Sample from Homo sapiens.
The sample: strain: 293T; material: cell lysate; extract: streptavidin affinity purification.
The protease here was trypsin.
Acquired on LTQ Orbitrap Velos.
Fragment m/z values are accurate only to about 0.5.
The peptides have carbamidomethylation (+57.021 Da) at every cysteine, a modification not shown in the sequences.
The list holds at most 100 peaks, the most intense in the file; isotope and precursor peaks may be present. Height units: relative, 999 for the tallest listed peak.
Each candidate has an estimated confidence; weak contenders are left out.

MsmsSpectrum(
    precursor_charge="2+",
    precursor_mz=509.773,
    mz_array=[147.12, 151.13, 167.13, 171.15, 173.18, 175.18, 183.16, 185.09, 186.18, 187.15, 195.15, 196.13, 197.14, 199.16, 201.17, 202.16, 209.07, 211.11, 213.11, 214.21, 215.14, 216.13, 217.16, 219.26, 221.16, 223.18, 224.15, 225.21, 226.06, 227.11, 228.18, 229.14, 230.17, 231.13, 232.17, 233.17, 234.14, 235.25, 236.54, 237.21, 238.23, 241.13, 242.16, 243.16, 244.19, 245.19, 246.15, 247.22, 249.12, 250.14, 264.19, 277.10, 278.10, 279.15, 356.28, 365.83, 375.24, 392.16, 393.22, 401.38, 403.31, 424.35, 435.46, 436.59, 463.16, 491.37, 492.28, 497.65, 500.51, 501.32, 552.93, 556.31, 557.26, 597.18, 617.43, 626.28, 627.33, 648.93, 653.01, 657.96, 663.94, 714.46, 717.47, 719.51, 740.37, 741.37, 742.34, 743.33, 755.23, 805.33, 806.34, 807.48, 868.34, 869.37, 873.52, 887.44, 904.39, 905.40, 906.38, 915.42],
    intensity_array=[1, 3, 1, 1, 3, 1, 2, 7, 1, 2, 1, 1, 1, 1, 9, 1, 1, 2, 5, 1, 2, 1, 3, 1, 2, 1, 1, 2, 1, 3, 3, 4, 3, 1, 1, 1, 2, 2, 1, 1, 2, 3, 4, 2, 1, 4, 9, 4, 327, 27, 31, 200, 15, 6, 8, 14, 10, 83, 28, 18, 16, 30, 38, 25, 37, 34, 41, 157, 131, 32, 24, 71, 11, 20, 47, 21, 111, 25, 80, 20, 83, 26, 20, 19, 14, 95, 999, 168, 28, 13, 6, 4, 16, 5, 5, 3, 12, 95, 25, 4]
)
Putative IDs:
* LYDAYELK[Label:2H(4)]: 99%
Theoretical neutral mass: 1017.5321 Da | Protein: Annexin A5 (ANXA5, P08758) | Position in protein: 90-97 | Observed mass: 1017.531 Da | Stretches of unproven order: L7-K8
Marked peaks:
mz,ion
249.12,a2
264.19,y2
277.10,b2
392.16,b3
393.22,y3
463.16,b4
500.51,p-H2O++
556.31,y4
557.26,y4 isotope
626.28,b5
627.33,y5
742.34,y6
743.33,y6 isotope
755.23,b6
905.40,y7
906.38,y7 isotope